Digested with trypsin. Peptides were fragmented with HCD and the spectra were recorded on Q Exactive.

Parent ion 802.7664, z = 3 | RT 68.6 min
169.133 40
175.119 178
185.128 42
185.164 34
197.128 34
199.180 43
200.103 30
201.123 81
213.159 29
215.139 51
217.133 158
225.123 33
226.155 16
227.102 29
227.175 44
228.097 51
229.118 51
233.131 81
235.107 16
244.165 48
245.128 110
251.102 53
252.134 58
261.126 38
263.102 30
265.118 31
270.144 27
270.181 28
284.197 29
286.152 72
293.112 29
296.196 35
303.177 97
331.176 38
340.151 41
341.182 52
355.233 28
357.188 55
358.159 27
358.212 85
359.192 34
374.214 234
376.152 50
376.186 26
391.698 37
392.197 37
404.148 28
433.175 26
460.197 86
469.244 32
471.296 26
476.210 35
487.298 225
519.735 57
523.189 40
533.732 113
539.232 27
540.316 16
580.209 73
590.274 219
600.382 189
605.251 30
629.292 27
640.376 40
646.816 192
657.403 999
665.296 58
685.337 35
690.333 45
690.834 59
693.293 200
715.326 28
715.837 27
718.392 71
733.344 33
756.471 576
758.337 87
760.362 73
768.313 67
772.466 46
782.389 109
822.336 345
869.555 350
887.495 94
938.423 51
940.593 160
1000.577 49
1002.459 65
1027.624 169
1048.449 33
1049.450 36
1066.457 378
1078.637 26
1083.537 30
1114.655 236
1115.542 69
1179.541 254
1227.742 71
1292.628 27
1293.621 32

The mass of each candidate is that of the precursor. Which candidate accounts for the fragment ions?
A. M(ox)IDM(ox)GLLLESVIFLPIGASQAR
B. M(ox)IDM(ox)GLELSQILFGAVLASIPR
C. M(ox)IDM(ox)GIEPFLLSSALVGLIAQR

The answer is C. b and y ions matched: 7 for A, 7 for B and 21 for C.

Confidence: firm
Annotated peaks: 175.119 -> y1; 185.128 -> int. AL; 185.164 -> int. LV-CO; 197.128 -> b2-CH4SO; 199.180 -> int. LL-CO; 200.103 -> int. AQ; 201.123 -> int. LS; 213.159 -> int. LV; 217.133 -> int. PF-CO; 227.102 -> int. EP; 227.175 -> int. LL; 229.118 -> int. ID; 233.131 -> a2; 245.128 -> int. PF; 261.126 -> b2; 270.181 -> int. LVG; 284.197 -> int. ALV; 286.152 -> y2-NH3; 303.177 -> y2; 355.233 -> int. GLIA; 357.188 -> y3-NH3; 358.212 -> int. PFL; 359.192 -> int. LSSA; 374.214 -> y3; 376.152 -> b3; 433.175 -> int. IDM(ox)G; 471.296 -> int. PFLL; 487.298 -> y4; 523.189 -> b4; 580.209 -> b5; 600.382 -> y5; 629.292 -> b6-CH4SO; 640.376 -> y6-NH3; 657.403 -> y6; 665.296 -> a6; 693.293 -> b6; 756.471 -> y7; 758.337 -> b7-CH4SO; 822.336 -> b7; 869.555 -> y8; 940.593 -> y9; 1002.459 -> b9-CH4SO; 1027.624 -> y10; 1048.449 -> b9-H2O; 1049.450 -> b9-H2O isotope; 1066.457 -> b9; 1114.655 -> y11; 1115.542 -> b10-CH4SO; 1179.541 -> b10; 1227.742 -> y12; 1292.628 -> b11; 1293.621 -> b11 isotope